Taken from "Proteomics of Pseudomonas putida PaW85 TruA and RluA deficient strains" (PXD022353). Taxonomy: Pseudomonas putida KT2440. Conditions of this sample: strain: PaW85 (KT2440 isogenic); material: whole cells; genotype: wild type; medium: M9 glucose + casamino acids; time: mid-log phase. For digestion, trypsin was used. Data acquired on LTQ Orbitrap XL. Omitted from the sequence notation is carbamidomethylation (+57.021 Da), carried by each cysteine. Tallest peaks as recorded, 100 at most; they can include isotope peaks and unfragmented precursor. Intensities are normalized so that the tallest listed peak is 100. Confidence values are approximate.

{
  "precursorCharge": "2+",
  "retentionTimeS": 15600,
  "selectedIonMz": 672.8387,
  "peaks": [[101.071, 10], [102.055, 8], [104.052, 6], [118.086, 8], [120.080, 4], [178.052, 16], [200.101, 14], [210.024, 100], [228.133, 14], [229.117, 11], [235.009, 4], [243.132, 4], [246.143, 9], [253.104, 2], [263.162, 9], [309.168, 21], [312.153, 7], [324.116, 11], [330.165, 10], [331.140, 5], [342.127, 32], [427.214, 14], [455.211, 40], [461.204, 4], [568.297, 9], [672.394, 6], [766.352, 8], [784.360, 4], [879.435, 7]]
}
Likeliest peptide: [Gln->pyro-Glu]-QTELLDTLMAQV, probability 0.99
Chemical formula: C58H97N13O21S; Mass error: -1.1 ppm; Bond coverage: 6 of 11; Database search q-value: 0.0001; Protein: Type I restriction-modification system, S subunit (hsdS, Q88DS7); Measured neutral mass: 1343.663 Da
Peak labels:
mz,ion
101.071,immonium Q
102.055,immonium E
104.052,immonium M
118.086,y(1)
228.133,y(2)-H2O
229.117,y(2)-NH3
246.143,y(2)
312.153,LDT-H2O internal
324.116,b(3)-H2O
330.165,LDT internal
331.140,MAQ internal
342.127,b(3)
427.214,a(4)
455.211,b(4)
461.204,DTLM internal
568.297,b(5)
766.352,b(7)-H2O
784.360,b(7)
879.435,b(8)-H2O